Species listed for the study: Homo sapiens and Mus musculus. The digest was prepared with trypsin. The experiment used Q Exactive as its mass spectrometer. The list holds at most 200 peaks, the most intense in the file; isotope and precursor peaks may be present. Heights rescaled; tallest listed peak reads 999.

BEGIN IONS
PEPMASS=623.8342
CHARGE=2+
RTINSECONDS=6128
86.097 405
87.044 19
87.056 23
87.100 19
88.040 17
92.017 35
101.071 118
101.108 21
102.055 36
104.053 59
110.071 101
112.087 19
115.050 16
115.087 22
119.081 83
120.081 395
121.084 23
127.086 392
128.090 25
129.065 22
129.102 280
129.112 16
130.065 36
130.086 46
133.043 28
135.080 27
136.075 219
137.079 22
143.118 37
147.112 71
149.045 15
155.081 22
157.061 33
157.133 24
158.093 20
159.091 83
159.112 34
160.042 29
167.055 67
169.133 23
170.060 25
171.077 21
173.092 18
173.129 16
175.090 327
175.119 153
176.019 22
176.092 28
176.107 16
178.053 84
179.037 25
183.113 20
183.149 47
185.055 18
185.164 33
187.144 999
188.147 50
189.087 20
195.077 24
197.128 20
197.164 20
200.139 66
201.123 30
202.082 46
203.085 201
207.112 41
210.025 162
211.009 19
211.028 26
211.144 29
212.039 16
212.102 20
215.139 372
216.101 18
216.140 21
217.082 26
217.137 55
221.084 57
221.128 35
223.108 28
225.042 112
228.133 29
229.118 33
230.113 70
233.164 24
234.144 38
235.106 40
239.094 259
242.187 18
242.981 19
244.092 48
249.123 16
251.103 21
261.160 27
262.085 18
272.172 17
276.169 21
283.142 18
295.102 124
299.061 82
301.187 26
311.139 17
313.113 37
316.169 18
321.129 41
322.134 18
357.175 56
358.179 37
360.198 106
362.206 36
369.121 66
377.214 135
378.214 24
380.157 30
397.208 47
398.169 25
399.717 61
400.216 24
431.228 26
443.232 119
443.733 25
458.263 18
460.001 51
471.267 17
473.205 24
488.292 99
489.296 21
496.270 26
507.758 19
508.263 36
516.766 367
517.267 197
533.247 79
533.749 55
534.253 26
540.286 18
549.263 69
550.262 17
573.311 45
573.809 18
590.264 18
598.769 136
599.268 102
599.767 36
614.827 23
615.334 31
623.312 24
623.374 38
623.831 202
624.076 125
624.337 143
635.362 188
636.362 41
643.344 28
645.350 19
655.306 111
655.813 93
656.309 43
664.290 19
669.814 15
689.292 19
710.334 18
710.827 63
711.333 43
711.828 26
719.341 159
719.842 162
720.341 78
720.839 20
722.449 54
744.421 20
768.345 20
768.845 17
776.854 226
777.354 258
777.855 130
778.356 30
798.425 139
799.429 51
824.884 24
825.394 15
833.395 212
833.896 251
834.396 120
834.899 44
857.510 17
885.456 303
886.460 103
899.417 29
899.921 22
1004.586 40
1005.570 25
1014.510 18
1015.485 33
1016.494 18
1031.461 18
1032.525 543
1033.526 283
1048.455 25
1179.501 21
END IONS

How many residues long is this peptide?
Residues: 10.

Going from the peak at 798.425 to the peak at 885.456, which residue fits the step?
Observed 87.031, residue mass 87.032, matched to serine (S).

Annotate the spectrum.
  175.12 y1
  360.20 y3
  488.29 y4
  635.36 y5
  798.43 y6
  399.72 y6 2+
  885.46 y7
  443.23 y7 2+
  1032.53 y8
  516.77 y8 2+
  573.31 y9 2+
  215.14 b2
  362.21 b3
  158.09 y1-NH3
  471.27 y4-NH3
  1014.51 y8-H2O
  507.76 y8-H2O 2+
  197.13 b2-H2O
  431.23 b4-H2O
  187.14 a2
  614.83 precursor-H2O 2+
  623.83 precursor 2+
  207.11 FS-CO internal
  223.11 SY-CO internal
  233.16 IF-CO internal
  235.11 FS internal
  251.10 SY internal
  261.16 IF internal
  283.14 YF-CO internal
  311.14 YF internal
  398.17 FSY internal
  86.10 L/I immonium
  101.07 Q immonium
  101.11 K immonium
  112.09 R-NH3 immonium
  120.08 F immonium
  129.11 R immonium
  136.08 Y immonium
  87.10 L/I immonium M+1
  121.08 F immonium M+1
  137.08 Y immonium M+1
  188.15 a2 M+1
  216.14 b2 M+1
  400.22 y6 2+ M+1
  443.73 y7 2+ M+1
  489.30 y4 M+1
  517.27 y8 2+ M+1
  573.81 y9 2+ M+1
  615.33 precursor-H2O 2+ M+1
  624.34 precursor 2+ M+1
  636.36 y5 M+1
  799.43 y6 M+1
  886.46 y7 M+1
  1033.53 y8 M+1

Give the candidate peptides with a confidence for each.
TIFSYFKGQR
Conf.: secure
Other candidates: nothing close
Likely also present: AMLDQLMGTSRDGDTTR [z=3] - b2 203.09, y2 276.17, b3 316.17, y3 377.21, y5 549.26, y6 664.29